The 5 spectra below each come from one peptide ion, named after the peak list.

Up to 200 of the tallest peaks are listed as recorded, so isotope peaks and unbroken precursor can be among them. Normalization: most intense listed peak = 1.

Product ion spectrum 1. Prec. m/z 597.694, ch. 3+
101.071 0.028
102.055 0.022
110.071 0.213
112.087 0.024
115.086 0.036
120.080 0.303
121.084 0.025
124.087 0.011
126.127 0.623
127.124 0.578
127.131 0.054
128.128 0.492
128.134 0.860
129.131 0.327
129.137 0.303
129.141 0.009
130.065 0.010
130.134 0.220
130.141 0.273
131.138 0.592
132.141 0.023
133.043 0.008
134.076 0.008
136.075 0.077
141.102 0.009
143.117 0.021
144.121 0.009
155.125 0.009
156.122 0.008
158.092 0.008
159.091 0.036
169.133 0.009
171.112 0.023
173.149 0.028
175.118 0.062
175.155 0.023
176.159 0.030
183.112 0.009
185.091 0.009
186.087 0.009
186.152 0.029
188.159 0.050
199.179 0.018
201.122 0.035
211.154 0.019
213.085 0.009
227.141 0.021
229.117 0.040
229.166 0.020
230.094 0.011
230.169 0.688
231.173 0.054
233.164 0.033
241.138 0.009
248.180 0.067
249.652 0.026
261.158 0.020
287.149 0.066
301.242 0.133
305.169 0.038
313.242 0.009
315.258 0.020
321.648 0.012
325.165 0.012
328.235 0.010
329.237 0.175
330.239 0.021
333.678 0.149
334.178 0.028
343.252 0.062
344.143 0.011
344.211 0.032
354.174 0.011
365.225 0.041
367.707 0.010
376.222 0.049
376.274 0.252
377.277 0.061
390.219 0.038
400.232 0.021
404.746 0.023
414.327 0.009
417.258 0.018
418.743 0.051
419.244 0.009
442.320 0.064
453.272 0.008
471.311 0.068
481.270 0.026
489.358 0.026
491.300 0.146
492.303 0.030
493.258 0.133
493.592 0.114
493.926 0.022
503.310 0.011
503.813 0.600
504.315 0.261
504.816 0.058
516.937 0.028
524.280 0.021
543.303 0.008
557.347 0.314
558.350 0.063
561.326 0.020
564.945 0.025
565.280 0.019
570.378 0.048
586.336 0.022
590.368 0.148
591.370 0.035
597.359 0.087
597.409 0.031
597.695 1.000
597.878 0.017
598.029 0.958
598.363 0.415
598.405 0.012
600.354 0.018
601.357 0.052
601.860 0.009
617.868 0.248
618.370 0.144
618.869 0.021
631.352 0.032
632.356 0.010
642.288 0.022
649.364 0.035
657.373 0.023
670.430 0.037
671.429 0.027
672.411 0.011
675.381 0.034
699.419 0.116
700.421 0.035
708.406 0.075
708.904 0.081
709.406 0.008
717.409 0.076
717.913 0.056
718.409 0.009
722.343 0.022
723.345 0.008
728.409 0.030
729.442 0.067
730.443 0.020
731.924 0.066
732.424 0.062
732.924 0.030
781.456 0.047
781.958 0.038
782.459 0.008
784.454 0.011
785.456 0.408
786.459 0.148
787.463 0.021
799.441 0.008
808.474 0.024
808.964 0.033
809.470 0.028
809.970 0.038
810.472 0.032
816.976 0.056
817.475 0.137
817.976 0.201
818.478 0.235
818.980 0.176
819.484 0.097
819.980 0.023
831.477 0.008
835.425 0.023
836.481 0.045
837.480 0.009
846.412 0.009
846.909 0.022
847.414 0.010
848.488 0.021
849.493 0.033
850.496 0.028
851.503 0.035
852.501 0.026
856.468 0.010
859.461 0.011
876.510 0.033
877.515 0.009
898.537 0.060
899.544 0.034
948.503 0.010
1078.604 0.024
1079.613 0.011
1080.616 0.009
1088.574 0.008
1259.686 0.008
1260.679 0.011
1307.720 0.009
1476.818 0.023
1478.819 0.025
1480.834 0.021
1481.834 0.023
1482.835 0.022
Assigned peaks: y1 = 376.274 | y2 = 491.300 | y3 = 590.368 | y6²⁺ = 503.813 | y7²⁺ = 561.326 | y8²⁺ = 617.868 | y9²⁺ = 675.381 | y10²⁺ = 731.924 | b1 = 329.237 | b2 = 442.320 | b3 = 557.347 | b4 = 670.430 | b5 = 785.456 | b6 = 898.537 | b8²⁺ = 601.357 | b10²⁺ = 708.406 | y4-NH3 = 729.442 | y4-NH3²⁺ = 365.225 | y5-NH3 = 876.510 | a1 = 301.242 | a2 = 414.327 | parent³⁺ = 597.695 | int(LD-CO) = 201.122 | int(LD) = 229.117 | int(LF-CO) = 233.164 | int(LF) = 261.158 | int(DLD) = 344.143 | int(LFR) = 417.258 | R-NH3 immonium = 112.087 | F immonium = 120.080 | cleaved tag = 230.169 | reporter = 126.127 | reporter = 127.124 | reporter = 127.131 | reporter = 128.128 | reporter = 128.134 | reporter = 129.131 | reporter = 129.137 | reporter = 129.141 | reporter = 130.134 | reporter = 130.141 | reporter = 131.138 | F immonium isotope = 121.084 | reporter isotope = 132.141 | cleaved tag isotope = 231.173 | b1 isotope = 330.239 | y1 isotope = 377.277 | y2 isotope = 492.303 | y6²⁺ isotope = 504.315 | y6²⁺ 2nd isotope = 504.816 | b3 isotope = 558.350 | y3 isotope = 591.370 | parent³⁺ isotope = 598.029 | parent³⁺ 2nd isotope = 598.363 | b8²⁺ isotope = 601.860 | y8²⁺ isotope = 618.370 | y8²⁺ 2nd isotope = 618.869 | b4 isotope = 671.429 | b10²⁺ isotope = 708.904 | b10²⁺ 2nd isotope = 709.406 | y4-NH3 isotope = 730.443 | y10²⁺ isotope = 732.424 | y10²⁺ 2nd isotope = 732.924 | b5 isotope = 786.459 | b5 2nd isotope = 787.463 | y5-NH3 isotope = 877.515 | b6 isotope = 899.544
Match: [TMT6plex]-VLDLDLFRVDK[TMT6plex], 99%
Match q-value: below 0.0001
From protein: Serine--tRNA ligase, cytoplasmic (Sars1, P26638)
Species: Mus musculus

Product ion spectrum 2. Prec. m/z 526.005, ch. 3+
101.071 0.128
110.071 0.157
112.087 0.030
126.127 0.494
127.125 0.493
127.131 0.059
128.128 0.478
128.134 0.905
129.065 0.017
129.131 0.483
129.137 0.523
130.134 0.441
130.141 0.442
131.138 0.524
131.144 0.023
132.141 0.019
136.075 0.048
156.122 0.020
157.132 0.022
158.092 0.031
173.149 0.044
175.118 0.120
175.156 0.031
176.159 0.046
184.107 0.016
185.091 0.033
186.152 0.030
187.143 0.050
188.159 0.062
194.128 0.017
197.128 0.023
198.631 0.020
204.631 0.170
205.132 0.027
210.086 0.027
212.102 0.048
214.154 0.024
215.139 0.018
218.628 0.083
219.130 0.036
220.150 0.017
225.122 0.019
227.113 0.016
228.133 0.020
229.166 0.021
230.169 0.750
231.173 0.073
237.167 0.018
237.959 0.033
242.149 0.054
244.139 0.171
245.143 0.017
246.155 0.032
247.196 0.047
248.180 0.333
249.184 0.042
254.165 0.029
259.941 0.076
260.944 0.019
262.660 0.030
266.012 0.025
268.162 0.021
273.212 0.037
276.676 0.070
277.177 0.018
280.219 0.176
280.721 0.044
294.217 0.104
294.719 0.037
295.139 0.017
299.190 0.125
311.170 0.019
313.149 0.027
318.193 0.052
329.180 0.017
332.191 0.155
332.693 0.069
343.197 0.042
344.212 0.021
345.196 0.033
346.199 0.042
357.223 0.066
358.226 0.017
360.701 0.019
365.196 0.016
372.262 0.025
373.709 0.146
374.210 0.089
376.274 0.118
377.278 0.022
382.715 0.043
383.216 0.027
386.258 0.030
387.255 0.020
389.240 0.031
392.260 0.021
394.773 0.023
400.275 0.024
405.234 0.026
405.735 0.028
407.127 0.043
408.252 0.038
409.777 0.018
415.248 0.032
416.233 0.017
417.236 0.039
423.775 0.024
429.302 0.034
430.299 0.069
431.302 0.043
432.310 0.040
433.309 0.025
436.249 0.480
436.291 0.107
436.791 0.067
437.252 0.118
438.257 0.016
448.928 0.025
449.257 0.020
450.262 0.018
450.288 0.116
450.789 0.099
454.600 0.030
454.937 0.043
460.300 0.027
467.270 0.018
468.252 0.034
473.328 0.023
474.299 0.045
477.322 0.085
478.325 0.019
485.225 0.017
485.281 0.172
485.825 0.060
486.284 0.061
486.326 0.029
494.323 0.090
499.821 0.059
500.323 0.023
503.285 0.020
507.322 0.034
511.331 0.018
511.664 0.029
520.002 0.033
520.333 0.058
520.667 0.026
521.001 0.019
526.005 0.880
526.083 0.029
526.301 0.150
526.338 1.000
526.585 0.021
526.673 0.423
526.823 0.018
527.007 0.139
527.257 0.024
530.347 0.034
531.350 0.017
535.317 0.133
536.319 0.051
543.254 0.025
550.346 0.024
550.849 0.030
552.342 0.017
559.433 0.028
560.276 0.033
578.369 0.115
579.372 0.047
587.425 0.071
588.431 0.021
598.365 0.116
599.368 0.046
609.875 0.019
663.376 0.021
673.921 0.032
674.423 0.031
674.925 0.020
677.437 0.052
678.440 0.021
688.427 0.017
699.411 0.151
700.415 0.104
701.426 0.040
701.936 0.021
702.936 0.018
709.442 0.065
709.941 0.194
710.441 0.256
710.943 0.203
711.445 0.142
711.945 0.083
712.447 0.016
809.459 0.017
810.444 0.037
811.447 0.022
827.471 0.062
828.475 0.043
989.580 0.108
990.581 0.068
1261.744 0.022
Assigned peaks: y1 = 376.274 | y2 = 477.322 | y3 = 578.369 | y4 = 677.437 | y7 = 989.580 | b1 = 587.425 | b1²⁺ = 294.217 | b3²⁺ = 386.258 | b4²⁺ = 450.288 | b5²⁺ = 499.821 | b6²⁺ = 550.346 | y2-NH3 = 460.300 | a1 = 559.433 | parent-H2O³⁺ = 520.002 | parent-NH3³⁺ = 520.333 | parent³⁺ = 526.005 | Q immonium = 101.071 | cleaved tag = 230.169 | reporter = 126.127 | reporter = 127.125 | reporter = 127.131 | reporter = 128.128 | reporter = 128.134 | reporter = 129.131 | reporter = 129.137 | reporter = 130.134 | reporter = 130.141 | reporter = 131.138 | reporter = 131.144 | reporter isotope = 132.141 | cleaved tag isotope = 231.173 | b1²⁺ isotope = 294.719 | y1 isotope = 377.278 | b4²⁺ isotope = 450.789 | y2 isotope = 478.325 | b5²⁺ isotope = 500.323 | parent-NH3³⁺ isotope = 520.667 | parent-NH3³⁺ 2nd isotope = 521.001 | parent³⁺ isotope = 526.338 | parent³⁺ 2nd isotope = 526.673 | parent³⁺ 3rd isotope = 527.007 | b6²⁺ isotope = 550.849 | y3 isotope = 579.372 | b1 isotope = 588.431 | y4 isotope = 678.440 | y7 isotope = 990.581
Match: [TMT6plex]-K[TMT6plex]PSQVTTK[TMT6plex], 90%
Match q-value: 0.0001
From protein: Glutamyl-tRNA(Gln) amidotransferase subunit B, mitochondrial (Gatb, Q99JT1)
Species: Mus musculus

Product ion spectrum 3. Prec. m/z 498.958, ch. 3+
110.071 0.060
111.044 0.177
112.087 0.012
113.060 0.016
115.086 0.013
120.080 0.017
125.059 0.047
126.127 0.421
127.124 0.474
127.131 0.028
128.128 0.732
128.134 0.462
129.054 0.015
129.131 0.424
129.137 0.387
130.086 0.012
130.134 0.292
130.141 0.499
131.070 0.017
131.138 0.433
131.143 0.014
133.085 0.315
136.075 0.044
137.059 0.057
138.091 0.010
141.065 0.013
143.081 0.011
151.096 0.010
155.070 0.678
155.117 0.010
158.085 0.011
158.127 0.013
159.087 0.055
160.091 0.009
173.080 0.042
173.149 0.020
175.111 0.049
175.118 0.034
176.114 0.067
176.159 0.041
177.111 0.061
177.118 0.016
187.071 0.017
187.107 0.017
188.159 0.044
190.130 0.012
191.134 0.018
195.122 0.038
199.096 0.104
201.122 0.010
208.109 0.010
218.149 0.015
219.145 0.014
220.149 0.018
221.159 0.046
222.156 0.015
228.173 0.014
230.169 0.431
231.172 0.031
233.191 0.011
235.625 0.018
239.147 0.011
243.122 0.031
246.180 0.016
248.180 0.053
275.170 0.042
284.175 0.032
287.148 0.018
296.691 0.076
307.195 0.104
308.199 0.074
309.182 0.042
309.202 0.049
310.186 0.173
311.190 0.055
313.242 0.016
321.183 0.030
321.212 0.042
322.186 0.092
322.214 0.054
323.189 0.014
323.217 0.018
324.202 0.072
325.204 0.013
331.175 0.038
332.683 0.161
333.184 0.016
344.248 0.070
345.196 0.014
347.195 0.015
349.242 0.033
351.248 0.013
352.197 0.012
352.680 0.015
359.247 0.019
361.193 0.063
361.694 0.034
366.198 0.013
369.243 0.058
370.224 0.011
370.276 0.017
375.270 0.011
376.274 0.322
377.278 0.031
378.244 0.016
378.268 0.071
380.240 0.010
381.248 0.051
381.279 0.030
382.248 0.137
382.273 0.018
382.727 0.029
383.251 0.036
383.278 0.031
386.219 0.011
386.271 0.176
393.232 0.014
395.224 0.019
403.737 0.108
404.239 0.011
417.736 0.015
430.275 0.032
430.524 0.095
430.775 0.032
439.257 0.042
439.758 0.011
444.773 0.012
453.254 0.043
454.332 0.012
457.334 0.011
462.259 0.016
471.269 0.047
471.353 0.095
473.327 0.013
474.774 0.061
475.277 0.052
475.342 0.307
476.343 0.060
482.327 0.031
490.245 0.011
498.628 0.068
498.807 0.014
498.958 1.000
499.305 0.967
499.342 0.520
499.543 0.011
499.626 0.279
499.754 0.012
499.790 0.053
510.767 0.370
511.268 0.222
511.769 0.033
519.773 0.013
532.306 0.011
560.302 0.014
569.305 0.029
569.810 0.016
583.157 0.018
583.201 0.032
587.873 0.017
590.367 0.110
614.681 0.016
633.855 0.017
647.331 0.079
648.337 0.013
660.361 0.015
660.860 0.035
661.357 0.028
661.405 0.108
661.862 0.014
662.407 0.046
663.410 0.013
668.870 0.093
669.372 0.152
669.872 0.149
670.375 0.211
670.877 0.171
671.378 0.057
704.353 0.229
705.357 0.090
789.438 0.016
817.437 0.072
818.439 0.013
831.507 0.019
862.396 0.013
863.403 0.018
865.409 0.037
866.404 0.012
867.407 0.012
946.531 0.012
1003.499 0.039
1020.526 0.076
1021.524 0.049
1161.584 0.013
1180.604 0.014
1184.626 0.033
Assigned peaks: y1 = 376.274 | y2 = 475.342 | y3 = 590.367 | y4 = 661.405 | y6 = 831.507 | y7 = 946.531 | b1 = 393.232 | b2²⁺ = 275.170 | b3²⁺ = 332.683 | b4²⁺ = 361.193 | b5²⁺ = 417.736 | b6²⁺ = 453.254 | b7 = 1020.526 | b7²⁺ = 510.767 | b8²⁺ = 560.302 | y1-NH3 = 359.247 | y2-H2O = 457.334 | b2-NH3 = 532.306 | b3-NH3 = 647.331 | b4-NH3 = 704.353 | b4-NH3²⁺ = 352.680 | b5-NH3 = 817.437 | b7-NH3 = 1003.499 | parent³⁺ = 498.958 | R-NH3 immonium = 112.087 | Y immonium = 136.075 | cleaved tag = 230.169 | reporter = 126.127 | reporter = 127.124 | reporter = 127.131 | reporter = 128.128 | reporter = 128.134 | reporter = 129.131 | reporter = 129.137 | reporter = 130.134 | reporter = 130.141 | reporter = 131.138 | reporter = 131.143 | cleaved tag isotope = 231.172 | b3²⁺ isotope = 333.184 | b4²⁺ isotope = 361.694 | y1 isotope = 377.278 | y2 isotope = 476.343 | b7²⁺ isotope = 511.268 | b7²⁺ 2nd isotope = 511.769 | b3-NH3 isotope = 648.337 | y4 isotope = 662.407 | y4 2nd isotope = 663.410 | b4-NH3 isotope = 705.357 | b5-NH3 isotope = 818.439 | b7 isotope = 1021.524
Match: [TMT6plex]-YRDGIADVK[TMT6plex], 95%; alternatively [TMT6plex]-RYDGIADVK[TMT6plex], 5%
The order of two neighbouring residues is in doubt.
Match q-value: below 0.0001
From protein: Protein SGT1 homolog (Sugt1, Q9CX34)
Species: Mus musculus

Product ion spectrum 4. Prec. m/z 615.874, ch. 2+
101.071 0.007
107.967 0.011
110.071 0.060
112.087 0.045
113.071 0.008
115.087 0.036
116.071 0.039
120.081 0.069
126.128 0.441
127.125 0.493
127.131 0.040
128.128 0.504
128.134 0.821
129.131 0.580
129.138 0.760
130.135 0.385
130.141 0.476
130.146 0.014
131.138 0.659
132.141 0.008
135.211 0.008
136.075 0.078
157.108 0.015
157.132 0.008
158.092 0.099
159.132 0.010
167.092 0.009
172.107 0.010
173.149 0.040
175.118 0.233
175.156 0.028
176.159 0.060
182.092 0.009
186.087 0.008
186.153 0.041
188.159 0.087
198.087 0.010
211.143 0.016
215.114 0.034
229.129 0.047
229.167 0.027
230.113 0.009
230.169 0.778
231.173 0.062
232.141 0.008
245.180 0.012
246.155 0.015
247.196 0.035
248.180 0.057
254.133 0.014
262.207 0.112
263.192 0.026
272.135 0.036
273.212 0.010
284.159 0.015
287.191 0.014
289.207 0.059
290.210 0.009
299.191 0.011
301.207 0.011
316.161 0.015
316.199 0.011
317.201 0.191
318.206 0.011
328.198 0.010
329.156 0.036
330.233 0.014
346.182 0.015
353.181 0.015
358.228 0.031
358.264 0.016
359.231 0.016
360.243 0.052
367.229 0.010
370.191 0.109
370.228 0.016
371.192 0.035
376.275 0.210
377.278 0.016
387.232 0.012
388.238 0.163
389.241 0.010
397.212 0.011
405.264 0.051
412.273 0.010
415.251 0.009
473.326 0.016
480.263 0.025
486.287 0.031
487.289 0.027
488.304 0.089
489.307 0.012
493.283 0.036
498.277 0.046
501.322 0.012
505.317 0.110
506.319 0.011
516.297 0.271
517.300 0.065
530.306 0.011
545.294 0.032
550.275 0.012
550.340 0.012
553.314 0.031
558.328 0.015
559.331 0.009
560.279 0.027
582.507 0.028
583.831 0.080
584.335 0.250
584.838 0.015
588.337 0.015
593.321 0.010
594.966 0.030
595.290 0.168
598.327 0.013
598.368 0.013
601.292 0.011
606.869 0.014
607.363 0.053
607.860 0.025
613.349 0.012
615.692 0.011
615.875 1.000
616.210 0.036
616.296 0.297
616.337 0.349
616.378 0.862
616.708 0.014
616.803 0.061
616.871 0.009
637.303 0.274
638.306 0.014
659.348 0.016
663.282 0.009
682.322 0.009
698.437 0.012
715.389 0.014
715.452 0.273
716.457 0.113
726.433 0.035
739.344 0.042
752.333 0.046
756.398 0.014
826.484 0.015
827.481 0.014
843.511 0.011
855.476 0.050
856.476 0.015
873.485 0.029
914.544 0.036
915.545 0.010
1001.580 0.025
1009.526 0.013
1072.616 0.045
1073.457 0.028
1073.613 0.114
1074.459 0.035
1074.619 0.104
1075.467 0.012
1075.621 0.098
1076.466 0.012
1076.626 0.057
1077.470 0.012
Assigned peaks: y1 = 376.275 | y2 = 505.317 | y4 = 715.452 | y4²⁺ = 358.228 | y5 = 843.511 | y6 = 914.544 | b1 = 317.201 | b2 = 388.238 | b3 = 516.297 | b4 = 613.349 | b5 = 726.433 | b6 = 855.476 | y1-H2O = 358.264 | y5-NH3 = 826.484 | b2-H2O = 370.228 | a1 = 289.207 | a2 = 360.243 | a3 = 488.304 | a5 = 698.437 | a6 = 827.481 | parent-H2O²⁺ = 606.869 | parent-NH3²⁺ = 607.363 | parent²⁺ = 615.875 | Q immonium = 101.071 | cleaved tag = 230.169 | reporter = 126.128 | reporter = 127.125 | reporter = 127.131 | reporter = 128.128 | reporter = 128.134 | reporter = 129.131 | reporter = 129.138 | reporter = 130.135 | reporter = 130.141 | reporter = 130.146 | reporter = 131.138 | reporter isotope = 132.141 | cleaved tag isotope = 231.173 | a1 isotope = 290.210 | b1 isotope = 318.206 | y1 isotope = 377.278 | b2 isotope = 389.241 | a3 isotope = 489.307 | y2 isotope = 506.319 | b3 isotope = 517.300 | parent-NH3²⁺ isotope = 607.860 | y4 isotope = 716.457 | b6 isotope = 856.476 | y6 isotope = 915.545
Match: [TMT6plex]-SAQPIEK[TMT6plex], 99%
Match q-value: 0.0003
From protein: Cyclin-dependent kinase 6 (Cdk6, Q64261)
Species: Mus musculus

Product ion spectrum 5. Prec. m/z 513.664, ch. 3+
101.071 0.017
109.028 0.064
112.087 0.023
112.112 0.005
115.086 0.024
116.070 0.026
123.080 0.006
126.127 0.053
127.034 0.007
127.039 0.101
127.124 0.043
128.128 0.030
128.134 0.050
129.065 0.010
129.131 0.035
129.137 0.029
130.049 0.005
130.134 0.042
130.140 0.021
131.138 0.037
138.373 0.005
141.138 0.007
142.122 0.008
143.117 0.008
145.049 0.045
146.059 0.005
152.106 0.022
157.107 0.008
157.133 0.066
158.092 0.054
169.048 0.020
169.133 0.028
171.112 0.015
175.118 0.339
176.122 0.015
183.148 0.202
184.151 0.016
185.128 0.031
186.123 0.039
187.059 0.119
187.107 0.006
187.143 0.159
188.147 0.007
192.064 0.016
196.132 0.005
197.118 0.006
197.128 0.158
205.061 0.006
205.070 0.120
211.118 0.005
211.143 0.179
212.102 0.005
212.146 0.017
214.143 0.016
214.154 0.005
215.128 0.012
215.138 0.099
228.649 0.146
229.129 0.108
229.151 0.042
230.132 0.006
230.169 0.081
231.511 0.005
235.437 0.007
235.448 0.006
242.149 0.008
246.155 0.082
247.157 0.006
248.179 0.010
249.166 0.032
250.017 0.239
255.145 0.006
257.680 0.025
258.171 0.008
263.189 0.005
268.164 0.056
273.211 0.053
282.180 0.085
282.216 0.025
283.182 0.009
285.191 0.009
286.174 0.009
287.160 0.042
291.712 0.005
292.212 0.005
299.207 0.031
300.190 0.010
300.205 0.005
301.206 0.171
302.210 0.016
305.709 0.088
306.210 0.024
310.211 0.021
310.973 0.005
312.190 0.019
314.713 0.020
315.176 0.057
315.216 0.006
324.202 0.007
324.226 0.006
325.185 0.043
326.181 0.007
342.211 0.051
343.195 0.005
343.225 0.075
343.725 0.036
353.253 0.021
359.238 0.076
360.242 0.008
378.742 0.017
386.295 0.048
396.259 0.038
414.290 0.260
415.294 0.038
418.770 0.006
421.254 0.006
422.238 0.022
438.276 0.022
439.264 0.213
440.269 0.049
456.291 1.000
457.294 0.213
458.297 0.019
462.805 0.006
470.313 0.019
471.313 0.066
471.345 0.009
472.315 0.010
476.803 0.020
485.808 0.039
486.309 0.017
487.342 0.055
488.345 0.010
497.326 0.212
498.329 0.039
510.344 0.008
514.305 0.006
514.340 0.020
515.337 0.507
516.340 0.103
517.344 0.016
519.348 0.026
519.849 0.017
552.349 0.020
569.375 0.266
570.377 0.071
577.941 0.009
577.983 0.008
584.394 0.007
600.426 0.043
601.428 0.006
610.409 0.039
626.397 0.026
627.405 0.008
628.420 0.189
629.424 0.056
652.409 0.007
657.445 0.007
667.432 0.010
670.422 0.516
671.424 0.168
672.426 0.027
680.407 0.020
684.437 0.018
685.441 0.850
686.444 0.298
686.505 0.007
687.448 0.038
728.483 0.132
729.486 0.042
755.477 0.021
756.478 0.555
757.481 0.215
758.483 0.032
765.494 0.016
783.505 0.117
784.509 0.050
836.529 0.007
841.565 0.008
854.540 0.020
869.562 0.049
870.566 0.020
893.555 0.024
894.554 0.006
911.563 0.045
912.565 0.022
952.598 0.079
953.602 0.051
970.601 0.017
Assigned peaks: y1 = 175.118 | y2 = 246.155 | y3 = 359.238 | y4 = 456.291 | y4²⁺ = 228.649 | y5 = 569.375 | y5²⁺ = 285.191 | y6 = 670.422 | y7 = 783.505 | y8 = 854.540 | y9 = 911.563 | b1 = 301.206 | b2 = 414.290 | b3 = 515.337 | b4 = 628.420 | b5 = 685.441 | b6 = 756.478 | b7 = 869.562 | b8 = 970.601 | y1-H2O = 157.107 | y1-NH3 = 158.092 | y2-NH3 = 229.129 | y3-NH3 = 342.211 | y4-NH3 = 439.264 | y5-NH3 = 552.349 | y6-H2O = 652.409 | y7-H2O = 765.494 | y8-H2O = 836.529 | y8-H2O²⁺ = 418.770 | y9-H2O = 893.555 | b3-H2O = 497.326 | b4-H2O = 610.409 | b5-H2O = 667.432 | b8-H2O = 952.598 | a1 = 273.211 | a2 = 386.295 | a3 = 487.342 | a4 = 600.426 | a5 = 657.445 | a6 = 728.483 | a7 = 841.565 | int(GA-CO) = 101.071 | int(GA) = 129.065 | int(LG-CO) = 143.117 | int(AL-CO) = 157.133 | int(LG) = 171.112 | int(LP-CO) = 183.148 | int(AL) = 185.128 | int(LT-CO) = 187.143 | int(LT-H2O) = 197.128 | int(LP) = 211.143 | int(LT) = 215.138 | int(LGA) = 242.149 | int(ALT-H2O) = 268.164 | int(PLA) = 282.180 | int(ALT) = 286.174 | int(TLP) = 312.190 | int(LPL) = 324.226 | int(TLGA) = 343.195 | R-NH3 immonium = 112.087 | cleaved tag = 230.169 | reporter = 126.127 | reporter = 127.124 | reporter = 128.128 | reporter = 128.134 | reporter = 129.131 | reporter = 129.137 | reporter = 130.134 | reporter = 130.140 | reporter = 131.138 | y1 isotope = 176.122 | int(LP-CO) isotope = 184.151 | int(LT-CO) isotope = 188.147 | int(LP) isotope = 212.146 | y4²⁺ isotope = 229.151 | y2-NH3 isotope = 230.132 | y2 isotope = 247.157 | int(PLA) isotope = 283.182 | b1 isotope = 302.210 | y3 isotope = 360.242 | b2 isotope = 415.294 | y4-NH3 isotope = 440.269 | y4 isotope = 457.294 | y4 2nd isotope = 458.297 | a3 isotope = 488.345 | b3-H2O isotope = 498.329 | b3 isotope = 516.340 | b3 2nd isotope = 517.344 | y5 isotope = 570.377 | a4 isotope = 601.428 | b4 isotope = 629.424 | y6 isotope = 671.424 | y6 2nd isotope = 672.426 | b5 isotope = 686.444 | b5 2nd isotope = 687.448 | a6 isotope = 729.486 | b6 isotope = 757.481 | b6 2nd isotope = 758.483 | y7 isotope = 784.509 | b7 isotope = 870.566 | y9-H2O isotope = 894.554 | y9 isotope = 912.565 | b8-H2O isotope = 953.602
Match: [TMT6plex]-ALTLGALTLPLAR, 99%
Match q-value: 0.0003
From protein: Extended synaptotagmin-1 (Esyt1, Q3U7R1)
Species: Mus musculus

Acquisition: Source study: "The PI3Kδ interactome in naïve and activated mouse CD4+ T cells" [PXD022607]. Taxon: Mus musculus. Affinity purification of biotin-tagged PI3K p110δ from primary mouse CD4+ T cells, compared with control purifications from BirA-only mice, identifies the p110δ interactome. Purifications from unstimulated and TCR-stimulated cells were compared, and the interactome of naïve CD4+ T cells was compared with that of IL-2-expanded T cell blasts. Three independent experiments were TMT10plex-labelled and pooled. Recorded for this sample: material: CD4+ T cell blasts; extract: streptavidin affinity purification; mixed: p110δ-AviTag vs control pull-down, unstimulated vs TCR-stimulated. Proteolysis: trypsin. MS/MS on Q Exactive Plus, fragmentation by HCD.